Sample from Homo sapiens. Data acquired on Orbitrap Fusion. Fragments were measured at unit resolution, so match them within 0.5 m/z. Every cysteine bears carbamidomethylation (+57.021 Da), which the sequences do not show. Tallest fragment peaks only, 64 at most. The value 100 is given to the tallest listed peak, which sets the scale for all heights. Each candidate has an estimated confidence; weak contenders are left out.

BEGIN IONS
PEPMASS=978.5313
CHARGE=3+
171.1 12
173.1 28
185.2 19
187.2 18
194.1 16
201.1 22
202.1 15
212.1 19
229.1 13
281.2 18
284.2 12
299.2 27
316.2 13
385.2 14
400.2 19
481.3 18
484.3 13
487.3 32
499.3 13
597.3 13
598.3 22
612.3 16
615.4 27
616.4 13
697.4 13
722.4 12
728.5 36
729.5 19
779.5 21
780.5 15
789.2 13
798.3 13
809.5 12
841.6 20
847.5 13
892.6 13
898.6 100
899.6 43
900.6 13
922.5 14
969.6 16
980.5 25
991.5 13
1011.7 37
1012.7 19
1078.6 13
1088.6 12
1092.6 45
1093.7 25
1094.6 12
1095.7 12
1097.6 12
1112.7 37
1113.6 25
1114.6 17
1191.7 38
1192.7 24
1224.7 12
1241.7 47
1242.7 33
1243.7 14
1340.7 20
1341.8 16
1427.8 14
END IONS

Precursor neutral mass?
Result 2932.572 Da; calc: (m/z − 1.00728) × 3.

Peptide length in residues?
A total of 30 residues.

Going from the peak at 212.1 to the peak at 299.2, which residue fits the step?
It works out to 87.1, which fits serine (S) (residue mass 87.0).

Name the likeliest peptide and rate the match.
SLSGK[+8.0142]PSGSLGIVSNNSVETIGLLQSTSGK[+8.0142]
Assignment confidence: almost certain, 99%

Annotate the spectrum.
[(173.1, "a2"), (194.1, "y2-H2O"), (201.1, "b2"), (212.1, "y2"), (281.2, "y3-H2O"), (299.2, "y3"), (400.2, "y4"), (481.3, "b5"), (487.3, "y5"), (597.3, "y6-H2O"), (598.3, "y6-NH3"), (615.4, "y6"), (616.4, "y6+i"), (722.4, "b8"), (728.5, "y7"), (729.5, "y7+i"), (809.5, "b9"), (841.6, "y8"), (898.6, "y9"), (899.6, "y9+i"), (922.5, "b10"), (1011.7, "y10"), (1012.7, "y10+i"), (1092.6, "b12"), (1093.7, "b12+i"), (1097.6, "y22-H2O^2"), (1112.7, "y11"), (1113.6, "y11+i"), (1191.7, "b13"), (1192.7, "b13+i"), (1241.7, "y12"), (1242.7, "y12+i"), (1340.7, "y13"), (1341.8, "y13+i"), (1427.8, "y14")]

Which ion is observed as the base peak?
The peak at m/z 898.6 is y9: the last 9 residues (GLLQSTSGK), charge 1+.